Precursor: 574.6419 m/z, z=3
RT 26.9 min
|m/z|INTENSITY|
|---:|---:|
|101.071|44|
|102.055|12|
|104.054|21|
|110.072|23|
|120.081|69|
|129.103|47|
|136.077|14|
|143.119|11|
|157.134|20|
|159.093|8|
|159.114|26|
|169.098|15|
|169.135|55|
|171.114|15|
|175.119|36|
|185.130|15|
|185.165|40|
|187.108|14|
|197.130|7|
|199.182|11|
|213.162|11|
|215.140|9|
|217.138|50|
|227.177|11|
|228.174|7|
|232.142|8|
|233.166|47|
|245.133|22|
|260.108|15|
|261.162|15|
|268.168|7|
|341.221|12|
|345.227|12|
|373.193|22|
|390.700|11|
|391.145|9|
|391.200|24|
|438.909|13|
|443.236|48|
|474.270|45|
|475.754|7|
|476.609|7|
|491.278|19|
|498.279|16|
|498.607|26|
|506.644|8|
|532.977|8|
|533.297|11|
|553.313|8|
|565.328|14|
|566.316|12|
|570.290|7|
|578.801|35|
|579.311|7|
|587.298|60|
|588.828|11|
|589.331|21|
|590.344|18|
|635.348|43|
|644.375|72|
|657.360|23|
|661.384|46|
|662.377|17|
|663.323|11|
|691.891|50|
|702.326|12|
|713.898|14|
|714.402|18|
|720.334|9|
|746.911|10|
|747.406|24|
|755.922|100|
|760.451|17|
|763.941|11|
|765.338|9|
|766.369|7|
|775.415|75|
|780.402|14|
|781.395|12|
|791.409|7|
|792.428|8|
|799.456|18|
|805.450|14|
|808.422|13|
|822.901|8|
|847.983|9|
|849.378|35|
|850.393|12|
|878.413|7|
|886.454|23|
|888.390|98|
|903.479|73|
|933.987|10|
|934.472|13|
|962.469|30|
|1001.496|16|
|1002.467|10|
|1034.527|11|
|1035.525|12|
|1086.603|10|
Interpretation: RVDYEGELVAVMGRK (fairly high)
Elemental formula: C74H124N22O23S; Theoretical neutral mass: 1720.8930 Da; Intensity explained: 13%; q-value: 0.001; From protein: Fumarylacetoacetate (FAA) hydrolase family (DEACI_1397, A0A8S0W7S2); Organism: Acididesulfobacillus acetoxydans; Precursor neutral mass: 1720.904 Da; Residues whose order the peaks leave open: R1-G6, M12-K15
Peak labels: 102.06: imm. E, 104.05: imm. M, 129.10: y1-H2O, 136.08: imm. Y, 491.28: y4, 590.34: y5, 661.38: y6, 702.33: b6-H2O, 720.33: b6, 760.45: y7, 849.38: b7, 934.47: a8, 962.47: b8
Probable second peptide in the scan: LMQMAVELGR (2+), giving 175.12: y1, 232.14: y2, 245.13: b2, 345.23: y3, 373.19: b3, 474.27: y4, 644.38: y6, 775.42: y7, 903.48: y8

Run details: Sample origin: Acididesulfobacillus acetoxydans. Sample details: strain: DSM 29876; material: cells; medium: anoxic basal medium with glycerol and yeast extract; time: mid-exponential phase; treatment: nitrate as electron acceptor (20 mM nitrate). Peptides were produced with trypsin as the protease. Recorded with HCD fragmentation (instrument: Orbitrap Exploris 480).